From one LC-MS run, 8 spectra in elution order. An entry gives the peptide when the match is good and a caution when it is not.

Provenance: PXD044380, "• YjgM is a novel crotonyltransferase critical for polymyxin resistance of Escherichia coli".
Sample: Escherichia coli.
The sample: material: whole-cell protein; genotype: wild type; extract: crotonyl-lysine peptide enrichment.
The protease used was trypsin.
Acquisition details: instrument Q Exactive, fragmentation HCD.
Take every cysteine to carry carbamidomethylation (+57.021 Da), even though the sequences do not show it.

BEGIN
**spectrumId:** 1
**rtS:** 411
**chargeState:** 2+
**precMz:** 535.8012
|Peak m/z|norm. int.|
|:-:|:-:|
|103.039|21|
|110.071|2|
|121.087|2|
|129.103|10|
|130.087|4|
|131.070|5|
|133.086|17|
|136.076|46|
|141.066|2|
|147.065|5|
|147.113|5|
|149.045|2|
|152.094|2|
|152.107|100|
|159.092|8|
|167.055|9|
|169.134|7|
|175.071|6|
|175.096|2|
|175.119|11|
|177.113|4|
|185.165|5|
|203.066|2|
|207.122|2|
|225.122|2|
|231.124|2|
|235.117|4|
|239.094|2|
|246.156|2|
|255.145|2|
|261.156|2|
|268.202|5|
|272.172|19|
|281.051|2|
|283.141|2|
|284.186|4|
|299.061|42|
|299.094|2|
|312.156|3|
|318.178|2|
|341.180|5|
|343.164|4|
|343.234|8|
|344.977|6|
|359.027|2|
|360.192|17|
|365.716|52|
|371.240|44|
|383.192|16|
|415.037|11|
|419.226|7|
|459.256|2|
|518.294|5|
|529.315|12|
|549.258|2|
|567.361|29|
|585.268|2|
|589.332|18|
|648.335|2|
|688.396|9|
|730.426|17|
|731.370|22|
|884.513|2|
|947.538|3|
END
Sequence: ADK[+68.0262]VAVTGNK (toss-up)
Peaks accounted for: 129.10: y1-H2O; 130.09: y1-NH3; 147.11: y1; 261.16: y2; 318.18: y3; 383.19: b3; 419.23: y4; 518.29: y5; 589.33: y6; 688.40: y7; 884.51: y8

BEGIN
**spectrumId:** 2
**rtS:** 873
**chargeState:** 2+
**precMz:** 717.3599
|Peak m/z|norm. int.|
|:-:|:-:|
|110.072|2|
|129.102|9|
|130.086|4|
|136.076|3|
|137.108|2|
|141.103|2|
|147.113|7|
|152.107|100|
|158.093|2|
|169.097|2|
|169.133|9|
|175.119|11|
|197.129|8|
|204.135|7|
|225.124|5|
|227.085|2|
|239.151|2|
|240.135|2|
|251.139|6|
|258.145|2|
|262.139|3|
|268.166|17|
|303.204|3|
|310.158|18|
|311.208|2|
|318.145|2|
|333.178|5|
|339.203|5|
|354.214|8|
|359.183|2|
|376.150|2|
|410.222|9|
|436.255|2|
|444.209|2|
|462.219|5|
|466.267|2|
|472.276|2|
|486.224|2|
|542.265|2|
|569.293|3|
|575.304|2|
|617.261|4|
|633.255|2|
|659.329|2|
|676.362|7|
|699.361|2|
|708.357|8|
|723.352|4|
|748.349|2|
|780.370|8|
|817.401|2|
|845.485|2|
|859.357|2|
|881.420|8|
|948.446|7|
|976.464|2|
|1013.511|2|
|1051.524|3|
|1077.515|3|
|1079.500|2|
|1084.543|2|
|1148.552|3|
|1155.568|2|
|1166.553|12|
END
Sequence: AK[+68.0262]N[+0.9840]GITGPCYVGK (very likely)
Peaks accounted for: 129.10: y1-H2O; 130.09: y1-NH3; 136.08: Y immonium; 147.11: y1; 204.14: y2; 251.14: b2-NH3; 268.17: b2; 303.20: y3; 466.27: y4; 708.36: precursor-H2O 2+; 723.35: y6; 780.37: y7; 881.42: y8; 1051.52: y10; 1148.55: y11-H2O; 1166.55: y11

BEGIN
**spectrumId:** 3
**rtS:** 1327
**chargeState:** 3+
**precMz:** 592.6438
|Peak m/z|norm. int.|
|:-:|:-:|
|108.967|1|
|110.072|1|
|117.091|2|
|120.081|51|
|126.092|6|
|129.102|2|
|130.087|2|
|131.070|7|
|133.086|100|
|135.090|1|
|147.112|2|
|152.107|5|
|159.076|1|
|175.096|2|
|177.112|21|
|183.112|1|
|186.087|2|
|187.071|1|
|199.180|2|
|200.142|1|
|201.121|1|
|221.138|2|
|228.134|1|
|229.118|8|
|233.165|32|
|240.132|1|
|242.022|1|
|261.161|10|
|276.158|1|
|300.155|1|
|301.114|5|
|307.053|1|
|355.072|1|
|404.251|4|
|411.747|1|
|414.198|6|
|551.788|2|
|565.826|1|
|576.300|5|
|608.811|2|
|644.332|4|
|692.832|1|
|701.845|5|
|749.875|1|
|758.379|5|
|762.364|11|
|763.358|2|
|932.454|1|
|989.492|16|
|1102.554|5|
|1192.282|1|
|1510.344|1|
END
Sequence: FLLDANLGK[+42.0106]GEGDKEK (very likely)
Peaks accounted for: 120.08: F immonium; 126.09: K(ac)-NH3 immonium; 129.10: y1-H2O; 130.09: y1-NH3; 147.11: y1; 159.08: internal DA-CO; 186.09: internal AN; 187.07: internal DA; 200.14: internal NL-CO; 228.13: internal NL; 229.12: internal LD; 233.17: a2; 261.16: b2; 276.16: y2; 300.16: internal LDA; 301.11: internal DAN; 404.25: y3; 414.20: internal LDAN; 551.79: y10 2+; 576.30: y5; 608.81: y11 2+; 644.33: y12 2+; 692.83: y13-H2O 2+; 701.85: y13 2+; 749.88: y14-NH3 2+; 758.38: y14 2+; 762.36: y7; 989.49: y9

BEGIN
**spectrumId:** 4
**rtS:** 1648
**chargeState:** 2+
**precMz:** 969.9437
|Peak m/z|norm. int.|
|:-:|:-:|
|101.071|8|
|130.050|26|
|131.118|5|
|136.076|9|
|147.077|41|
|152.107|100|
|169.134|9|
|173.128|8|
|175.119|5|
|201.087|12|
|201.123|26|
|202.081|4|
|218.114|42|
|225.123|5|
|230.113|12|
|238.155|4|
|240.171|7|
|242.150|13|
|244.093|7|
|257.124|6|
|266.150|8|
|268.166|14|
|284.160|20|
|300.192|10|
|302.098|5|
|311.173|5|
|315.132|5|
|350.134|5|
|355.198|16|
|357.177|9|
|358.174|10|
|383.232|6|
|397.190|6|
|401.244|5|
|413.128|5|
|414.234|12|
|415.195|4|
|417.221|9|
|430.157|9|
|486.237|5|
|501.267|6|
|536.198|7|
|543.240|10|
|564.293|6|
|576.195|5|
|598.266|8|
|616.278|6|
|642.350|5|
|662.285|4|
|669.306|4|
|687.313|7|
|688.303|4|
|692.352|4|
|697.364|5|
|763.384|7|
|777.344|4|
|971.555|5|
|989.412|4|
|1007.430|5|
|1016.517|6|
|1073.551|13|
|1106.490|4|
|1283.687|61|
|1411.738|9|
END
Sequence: IQDADYATEVSNMSK[+68.0262]AQ (very likely)
Peaks accounted for: 101.07: Q immonium; 130.05: y1-NH3; 136.08: Y immonium; 147.08: y1; 201.09: y2-NH3; 218.11: y2; 225.12: b2-NH3; 242.15: b2; 302.10: internal DAD; 315.13: internal QDA; 350.13: internal ADY; 355.20: internal SK[+68.0262]A; 357.18: b3; 414.23: y3; 430.16: internal QDAD; 486.24: internal MSK[+68.0262]A; 501.27: y4; 543.24: b5; 777.34: b7; 989.41: b9-H2O; 1007.43: b9; 1106.49: b10

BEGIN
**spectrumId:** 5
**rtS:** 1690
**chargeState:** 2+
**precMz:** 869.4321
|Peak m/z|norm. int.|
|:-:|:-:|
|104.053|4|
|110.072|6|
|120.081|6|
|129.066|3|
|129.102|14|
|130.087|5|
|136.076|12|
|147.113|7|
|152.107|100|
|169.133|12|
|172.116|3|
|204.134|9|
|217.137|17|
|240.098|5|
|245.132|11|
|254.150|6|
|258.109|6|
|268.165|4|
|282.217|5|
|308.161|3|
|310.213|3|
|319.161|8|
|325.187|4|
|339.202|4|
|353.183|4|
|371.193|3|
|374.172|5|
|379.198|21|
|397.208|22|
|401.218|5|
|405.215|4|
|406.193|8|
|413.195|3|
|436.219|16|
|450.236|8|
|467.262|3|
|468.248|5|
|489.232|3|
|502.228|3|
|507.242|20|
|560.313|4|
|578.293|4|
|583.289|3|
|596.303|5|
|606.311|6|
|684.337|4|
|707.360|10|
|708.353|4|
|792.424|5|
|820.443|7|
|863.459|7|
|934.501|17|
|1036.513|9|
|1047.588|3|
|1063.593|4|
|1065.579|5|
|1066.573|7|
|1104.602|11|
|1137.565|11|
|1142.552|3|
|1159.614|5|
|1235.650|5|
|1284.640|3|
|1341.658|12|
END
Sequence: MLEQ[+0.9840]MGIAAK[+68.0262]QASYK (likely); MLEQMGIAAK[+68.0262]QASYK via the M+1 peak (long shot)
Peaks accounted for for the first candidate: 104.05: M immonium; 129.10: y1-H2O; 130.09: y1-NH3; 136.08: Y immonium; 147.11: y1; 217.14: a2; 245.13: b2; 339.20: internal AAK[+68.0262]; 374.17: b3; 379.20: y3-H2O; 397.21: y3; 450.24: y4-H2O; 467.26: internal AAK[+68.0262]Q; 468.25: y4; 578.29: y5-H2O; 596.30: y5; 792.42: y6; 863.46: y7; 934.50: y8; 1047.59: y9; 1104.60: y10; 1142.55: b10; 1235.65: y11; 1341.66: b12

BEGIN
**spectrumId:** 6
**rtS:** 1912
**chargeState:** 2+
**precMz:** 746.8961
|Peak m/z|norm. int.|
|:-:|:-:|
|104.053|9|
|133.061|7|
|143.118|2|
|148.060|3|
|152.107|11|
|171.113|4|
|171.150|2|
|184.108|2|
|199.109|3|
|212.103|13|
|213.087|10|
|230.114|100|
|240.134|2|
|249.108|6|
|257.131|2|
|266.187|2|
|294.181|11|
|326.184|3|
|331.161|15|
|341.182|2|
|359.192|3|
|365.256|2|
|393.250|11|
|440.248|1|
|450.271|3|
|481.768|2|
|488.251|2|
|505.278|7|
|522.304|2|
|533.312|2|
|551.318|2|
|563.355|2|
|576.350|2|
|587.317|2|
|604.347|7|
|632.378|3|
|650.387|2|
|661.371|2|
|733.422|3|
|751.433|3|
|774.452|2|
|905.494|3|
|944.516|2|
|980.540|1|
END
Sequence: GLMPNPK[+68.0262]VGTVTPN (very likely)
Peaks accounted for: 104.05: M immonium; 133.06: y1; 143.12: a2; 171.11: b2; 199.11: internal TP; 212.10: y2-H2O; 213.09: y2-NH3; 230.11: y2; 266.19: internal PK[+68.0262]-CO; 294.18: internal PK[+68.0262]; 331.16: y3; 359.19: internal GTVT; 393.25: internal PK[+68.0262]V; 450.27: internal PK[+68.0262]VG; 505.28: internal PNPK[+68.0262]; 551.32: internal PK[+68.0262]VGT; 587.32: y11-H2O 2+; 604.35: internal PNPK[+68.0262]V; 650.39: internal PK[+68.0262]VGTV; 661.37: internal PNPK[+68.0262]VG; 905.49: b8; 980.54: y9

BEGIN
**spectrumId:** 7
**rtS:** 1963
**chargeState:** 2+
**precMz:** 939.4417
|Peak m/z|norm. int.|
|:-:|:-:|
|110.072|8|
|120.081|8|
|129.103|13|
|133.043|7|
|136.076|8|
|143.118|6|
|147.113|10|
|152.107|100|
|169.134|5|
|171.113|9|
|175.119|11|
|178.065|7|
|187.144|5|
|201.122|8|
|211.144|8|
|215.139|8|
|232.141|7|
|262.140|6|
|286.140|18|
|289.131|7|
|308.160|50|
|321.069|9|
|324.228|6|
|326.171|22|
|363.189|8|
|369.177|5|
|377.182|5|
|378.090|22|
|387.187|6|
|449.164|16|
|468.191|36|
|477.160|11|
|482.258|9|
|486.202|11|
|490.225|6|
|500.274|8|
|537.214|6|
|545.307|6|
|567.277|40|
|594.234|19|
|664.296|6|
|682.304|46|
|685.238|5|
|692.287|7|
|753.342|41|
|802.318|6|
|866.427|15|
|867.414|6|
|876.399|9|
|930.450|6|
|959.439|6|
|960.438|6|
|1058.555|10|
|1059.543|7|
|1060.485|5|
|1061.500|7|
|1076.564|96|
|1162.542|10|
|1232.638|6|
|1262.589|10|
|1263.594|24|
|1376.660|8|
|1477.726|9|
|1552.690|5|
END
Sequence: EK[+68.0262]CCGVPLIAN[+0.9840]GFTDK (toss-up)
Peaks accounted for: 120.08: F immonium; 129.10: y1-H2O; 133.04: C(cam) immonium; 147.11: y1; 211.14: internal PL; 262.14: y2; 308.16: b2-H2O; 321.07: internal CC; 324.23: internal PLI; 326.17: b2; 363.19: y3; 378.09: internal CCG; 468.19: b3-H2O; 477.16: internal CCGV; 486.20: b3; 567.28: y5; 664.30: y6-H2O; 682.30: y6; 685.24: b5-H2O; 753.34: y7; 802.32: b6; 866.43: y8; 1058.56: y10-H2O; 1059.54: y10-NH3; 1076.56: y10

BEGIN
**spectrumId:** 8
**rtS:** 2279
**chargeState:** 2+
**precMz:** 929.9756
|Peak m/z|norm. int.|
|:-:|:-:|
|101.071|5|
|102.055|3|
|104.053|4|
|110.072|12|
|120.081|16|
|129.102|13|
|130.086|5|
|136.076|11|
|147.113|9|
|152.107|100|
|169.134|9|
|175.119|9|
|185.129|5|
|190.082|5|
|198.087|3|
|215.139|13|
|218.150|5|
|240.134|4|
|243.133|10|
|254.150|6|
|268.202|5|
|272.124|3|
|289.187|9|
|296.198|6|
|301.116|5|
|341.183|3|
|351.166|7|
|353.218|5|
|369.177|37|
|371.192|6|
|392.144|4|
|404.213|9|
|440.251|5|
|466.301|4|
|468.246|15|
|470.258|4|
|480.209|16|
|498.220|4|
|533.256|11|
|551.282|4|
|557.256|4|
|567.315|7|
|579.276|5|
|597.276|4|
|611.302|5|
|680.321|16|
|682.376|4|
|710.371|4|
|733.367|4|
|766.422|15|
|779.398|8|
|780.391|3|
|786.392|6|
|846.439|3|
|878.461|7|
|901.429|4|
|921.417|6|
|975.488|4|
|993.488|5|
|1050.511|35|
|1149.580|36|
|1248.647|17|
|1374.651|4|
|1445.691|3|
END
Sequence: LEN[+0.9840]GK[+68.0262]VVGDVVFEDAAK (very likely)
Peaks accounted for: 102.06: E immonium; 120.08: F immonium; 129.10: y1-H2O; 130.09: y1-NH3; 147.11: y1; 215.14: a2; 218.15: y2; 243.13: b2; 272.12: internal VGD; 289.19: y3; 353.22: internal GK[+68.0262]V; 369.18: internal N[+0.9840]GK[+68.0262]; 371.19: internal VVGD; 392.14: internal FED; 404.21: y4; 468.25: internal N[+0.9840]GK[+68.0262]V; 498.22: internal EN[+0.9840]GK[+68.0262]; 533.26: y5; 611.30: b5; 680.32: y6; 682.38: a6; 710.37: b6; 779.40: y7; 878.46: y8; 993.49: y9; 1050.51: y10; 1149.58: y11; 1248.65: y12